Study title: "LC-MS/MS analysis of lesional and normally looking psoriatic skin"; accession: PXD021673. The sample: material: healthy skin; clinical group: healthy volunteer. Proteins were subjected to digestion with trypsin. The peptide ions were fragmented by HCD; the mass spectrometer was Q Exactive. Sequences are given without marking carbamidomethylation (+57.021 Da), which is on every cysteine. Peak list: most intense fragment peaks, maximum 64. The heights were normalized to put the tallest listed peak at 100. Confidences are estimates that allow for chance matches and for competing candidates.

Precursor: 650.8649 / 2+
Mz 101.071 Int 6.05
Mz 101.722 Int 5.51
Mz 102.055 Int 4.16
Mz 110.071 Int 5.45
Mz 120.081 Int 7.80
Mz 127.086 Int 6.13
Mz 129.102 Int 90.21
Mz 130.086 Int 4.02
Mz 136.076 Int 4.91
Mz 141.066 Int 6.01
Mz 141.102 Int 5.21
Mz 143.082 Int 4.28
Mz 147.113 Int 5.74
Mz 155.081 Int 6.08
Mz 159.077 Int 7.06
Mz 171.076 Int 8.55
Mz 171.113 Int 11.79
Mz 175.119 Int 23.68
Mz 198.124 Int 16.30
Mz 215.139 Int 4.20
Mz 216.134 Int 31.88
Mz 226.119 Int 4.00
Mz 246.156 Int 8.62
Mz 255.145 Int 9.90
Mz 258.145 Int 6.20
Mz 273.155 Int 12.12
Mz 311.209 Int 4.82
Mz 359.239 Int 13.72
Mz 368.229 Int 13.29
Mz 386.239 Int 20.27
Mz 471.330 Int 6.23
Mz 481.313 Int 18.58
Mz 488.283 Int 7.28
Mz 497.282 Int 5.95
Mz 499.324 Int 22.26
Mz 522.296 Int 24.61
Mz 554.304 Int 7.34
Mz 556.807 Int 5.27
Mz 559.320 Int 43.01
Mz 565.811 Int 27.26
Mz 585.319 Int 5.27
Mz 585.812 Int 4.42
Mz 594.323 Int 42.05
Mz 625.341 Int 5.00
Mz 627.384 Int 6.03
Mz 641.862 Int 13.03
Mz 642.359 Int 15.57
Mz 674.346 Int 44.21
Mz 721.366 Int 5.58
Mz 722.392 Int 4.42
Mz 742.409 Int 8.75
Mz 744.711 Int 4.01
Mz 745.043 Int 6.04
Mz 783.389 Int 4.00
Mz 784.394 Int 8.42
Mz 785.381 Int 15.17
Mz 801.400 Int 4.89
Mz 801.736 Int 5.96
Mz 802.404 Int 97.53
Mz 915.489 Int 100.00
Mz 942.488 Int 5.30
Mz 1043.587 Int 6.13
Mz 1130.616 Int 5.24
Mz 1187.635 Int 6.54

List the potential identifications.
IGSKLQDAEIAR (prob. 99%)

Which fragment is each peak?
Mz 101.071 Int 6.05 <Q immonium>
Mz 101.722 Int 5.51 <?>
Mz 102.055 Int 4.16 <E immonium>
Mz 110.071 Int 5.45 <?>
Mz 120.081 Int 7.80 <?>
Mz 127.086 Int 6.13 <?>
Mz 129.102 Int 90.21 <?>
Mz 130.086 Int 4.02 <?>
Mz 136.076 Int 4.91 <?>
Mz 141.066 Int 6.01 <?>
Mz 141.102 Int 5.21 <?>
Mz 143.082 Int 4.28 <?>
Mz 147.113 Int 5.74 <?>
Mz 155.081 Int 6.08 <?>
Mz 159.077 Int 7.06 <?>
Mz 171.076 Int 8.55 <?>
Mz 171.113 Int 11.79 <b2>
Mz 175.119 Int 23.68 <y1>
Mz 198.124 Int 16.30 <internal-SK-H2O>
Mz 215.139 Int 4.20 <?>
Mz 216.134 Int 31.88 <internal-SK>
Mz 226.119 Int 4.00 <?>
Mz 246.156 Int 8.62 <y2>
Mz 255.145 Int 9.90 <internal-GSK-H2O>
Mz 258.145 Int 6.20 <b3>
Mz 273.155 Int 12.12 <internal-GSK>
Mz 311.209 Int 4.82 <?>
Mz 359.239 Int 13.72 <y3>
Mz 368.229 Int 13.29 <b4-H2O>
Mz 386.239 Int 20.27 <b4>
Mz 471.330 Int 6.23 <a5>
Mz 481.313 Int 18.58 <b5-H2O>
Mz 488.283 Int 7.28 <y4>
Mz 497.282 Int 5.95 <?>
Mz 499.324 Int 22.26 <b5>
Mz 522.296 Int 24.61 <y9++>
Mz 554.304 Int 7.34 <?>
Mz 556.807 Int 5.27 <y10-H2O++>
Mz 559.320 Int 43.01 <y5>
Mz 565.811 Int 27.26 <y10++>
Mz 585.319 Int 5.27 <y11-H2O++>
Mz 585.812 Int 4.42 <y11-NH3++>
Mz 594.323 Int 42.05 <y11++>
Mz 625.341 Int 5.00 <?>
Mz 627.384 Int 6.03 <b6>
Mz 641.862 Int 13.03 <precursor-H2O++>
Mz 642.359 Int 15.57 <precursor-H2O++ M+1>
Mz 674.346 Int 44.21 <y6>
Mz 721.366 Int 5.58 <?>
Mz 722.392 Int 4.42 <?>
Mz 742.409 Int 8.75 <b7>
Mz 744.711 Int 4.01 <?>
Mz 745.043 Int 6.04 <?>
Mz 783.389 Int 4.00 <?>
Mz 784.394 Int 8.42 <y7-H2O>
Mz 785.381 Int 15.17 <y7-NH3>
Mz 801.400 Int 4.89 <?>
Mz 801.736 Int 5.96 <?>
Mz 802.404 Int 97.53 <y7>
Mz 915.489 Int 100.00 <y8>
Mz 942.488 Int 5.30 <b9>
Mz 1043.587 Int 6.13 <y9>
Mz 1130.616 Int 5.24 <y10>
Mz 1187.635 Int 6.54 <y11>

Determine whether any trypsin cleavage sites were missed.
missed=1; after K4.

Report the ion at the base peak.
The m/z 915.489 peak is y8, meaning the last 8 residues (LQDAEIAR), charge 1+.

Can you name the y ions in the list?
y1, y2, y3, y4, y5, y6, y7, y8, y9, y10 and y11.